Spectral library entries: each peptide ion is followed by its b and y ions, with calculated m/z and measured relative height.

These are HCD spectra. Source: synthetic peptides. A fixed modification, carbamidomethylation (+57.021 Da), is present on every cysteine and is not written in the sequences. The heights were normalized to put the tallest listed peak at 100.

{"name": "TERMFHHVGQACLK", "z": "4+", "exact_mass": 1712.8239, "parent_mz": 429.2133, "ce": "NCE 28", "msms": [[130.602,1,"y2²⁺"],[147.113,31,"y1"],[194.103,3,"b3²⁺"],[210.617,3,"y3²⁺"],[231.098,4,"b2"],[260.197,30,"y2"],[313.813,6,"b7³⁺"],[346.836,3,"b8³⁺"],[350.515,2,"y9³⁺"],[365.843,14,"b9³⁺"],[387.199,12,"b3"],[399.538,15,"y10³⁺"],[401.687,8,"b6²⁺"],[408.529,13,"b10³⁺"],[420.228,64,"y3"],[432.208,6,"b11³⁺"],[443.218,4,"y11³⁺"],[470.216,100,"b7²⁺"],[491.265,90,"y4"],[495.252,20,"y12³⁺"],[518.239,10,"b4"],[519.751,26,"b8²⁺"],[525.269,15,"y9²⁺"],[538.266,51,"y13³⁺"],[548.261,72,"b9²⁺"],[612.291,54,"b10²⁺"],[619.323,14,"y5"],[647.809,25,"b11²⁺"],[665.308,8,"b5"],[676.345,38,"y6"],[727.824,4,"b12²⁺"],[742.374,7,"y12²⁺"],[775.413,10,"y7"],[784.366,8,"b13²⁺"],[802.366,63,"b6"],[912.472,4,"y8"],[939.425,3,"b7"]]}

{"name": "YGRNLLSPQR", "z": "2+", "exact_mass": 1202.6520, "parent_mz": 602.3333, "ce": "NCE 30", "msms": [[175.119,100,"y1"],[377.193,30,"b3"],[400.230,31,"y3"],[487.262,51,"y4"],[600.346,33,"y5"],[713.430,24,"y6"],[717.404,36,"b6"],[804.436,55,"b7"],[827.473,40,"y7"],[1029.548,42,"b9"]]}

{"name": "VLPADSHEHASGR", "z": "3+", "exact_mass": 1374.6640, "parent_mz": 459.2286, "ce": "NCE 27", "msms": [[175.119,1,"y1"],[213.160,12,"b2"],[232.140,1,"y2"],[264.138,2,"y5²⁺"],[310.213,1,"b3"],[319.172,2,"y3"],[328.659,1,"y6²⁺"],[390.210,3,"y4"],[397.189,2,"y7²⁺"],[440.705,10,"y8²⁺"],[498.218,26,"y9²⁺"],[527.268,4,"y5"],[533.737,21,"y10²⁺"],[582.263,100,"y11²⁺"],[638.805,1,"y12²⁺"],[656.311,2,"y6"],[793.370,2,"y7"],[880.402,2,"y8"],[995.429,2,"y9"],[1066.466,1,"y10"]]}

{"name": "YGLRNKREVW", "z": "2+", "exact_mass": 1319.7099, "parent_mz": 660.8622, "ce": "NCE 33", "msms": [[205.097,31,"y1"],[221.092,22,"b2"],[304.166,15,"y2"],[334.176,5,"b3"],[444.762,48,"b7²⁺"],[490.277,24,"b4"],[494.278,9,"y7²⁺"],[509.283,100,"b8²⁺"],[558.817,84,"b9²⁺"],[579.331,10,"y9²⁺"],[589.309,16,"y4"],[604.320,15,"b5"],[717.404,24,"y5"],[732.415,17,"b6"],[831.447,40,"y6"]]}

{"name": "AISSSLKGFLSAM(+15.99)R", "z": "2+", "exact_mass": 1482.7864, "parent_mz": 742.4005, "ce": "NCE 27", "msms": [[175.119,11,"y1"],[185.128,19,"b2"],[272.160,12,"b3"],[393.191,4,"y3"],[446.225,19,"b5"],[463.250,4,"y8²⁺"],[480.223,17,"y4"],[519.792,4,"y9²⁺"],[559.309,14,"b6"],[563.308,14,"y10²⁺"],[593.308,14,"y5"],[606.824,29,"y11²⁺"],[650.340,82,"y12²⁺"],[687.404,11,"b7"],[706.882,5,"y13²⁺"],[740.376,13,"y6"],[744.425,14,"b8"],[797.397,100,"y7"],[891.493,6,"b9"],[925.492,48,"y8"],[1004.578,6,"b10"],[1038.576,15,"y9"],[1125.609,13,"y10"],[1212.641,3,"y11"],[1299.673,17,"y12"]]}

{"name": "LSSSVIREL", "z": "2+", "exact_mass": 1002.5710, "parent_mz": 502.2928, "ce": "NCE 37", "msms": [[132.102,5,"y1"],[201.123,21,"b2"],[417.246,24,"y3"],[530.330,57,"y4"],[629.398,30,"y5"],[716.430,40,"y6"],[803.462,98,"y7"],[872.484,12,"b8"],[890.494,100,"y8"]]}

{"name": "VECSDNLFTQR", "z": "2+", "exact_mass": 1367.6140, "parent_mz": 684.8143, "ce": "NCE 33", "msms": [[175.119,25,"y1"],[229.118,59,"b2"],[303.178,21,"y2"],[389.149,16,"b3"],[404.225,70,"y3"],[476.181,1,"b4"],[490.743,1,"y8²⁺"],[551.294,100,"y4"],[570.759,9,"y9²⁺"],[591.208,4,"b5"],[635.280,1,"y10²⁺"],[664.378,33,"y5"],[705.251,2,"b6"],[778.421,51,"y6"],[818.335,3,"b7"],[893.448,41,"y7"],[965.403,1,"b8"],[980.480,77,"y8"],[1140.510,92,"y9"],[1269.553,10,"y10"]]}

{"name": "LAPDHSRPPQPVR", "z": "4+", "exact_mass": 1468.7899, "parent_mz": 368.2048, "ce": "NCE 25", "msms": [[175.119,8,"y1"],[185.128,11,"b2"],[347.206,3,"y6²⁺"],[358.537,33,"y9³⁺"],[371.240,8,"y3"],[396.879,12,"y10³⁺"],[397.208,14,"b4"],[425.256,4,"y7²⁺"],[429.230,100,"y11³⁺"],[452.909,59,"y12³⁺"],[468.772,31,"y8²⁺"],[537.302,47,"y9²⁺"],[594.815,41,"y10²⁺"],[643.342,3,"y11²⁺"],[693.404,5,"y6"]]}

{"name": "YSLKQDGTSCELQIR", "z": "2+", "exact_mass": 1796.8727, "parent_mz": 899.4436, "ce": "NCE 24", "msms": [[175.119,27,"y1"],[416.262,13,"y3"],[492.282,15,"b4"],[529.346,12,"y4"],[620.340,49,"b5"],[717.854,94,"y12²⁺"],[735.367,61,"b6"],[774.396,63,"y13²⁺"],[817.912,8,"y14²⁺"],[818.419,13,"y6"],[905.451,37,"y7"],[1063.520,85,"y9"],[1178.547,82,"y10"],[1306.606,100,"y11"]]}

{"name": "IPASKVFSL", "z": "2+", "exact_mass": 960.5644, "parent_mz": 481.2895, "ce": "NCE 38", "msms": [[132.102,58,"y1"],[211.144,22,"b2"],[219.134,86,"y2"],[297.186,25,"y5²⁺"],[366.202,22,"y3"],[415.742,11,"b8²⁺"],[424.747,100,"y8²⁺"],[593.366,20,"y5"],[680.398,77,"y6"],[751.435,95,"y7"],[848.488,19,"y8"]]}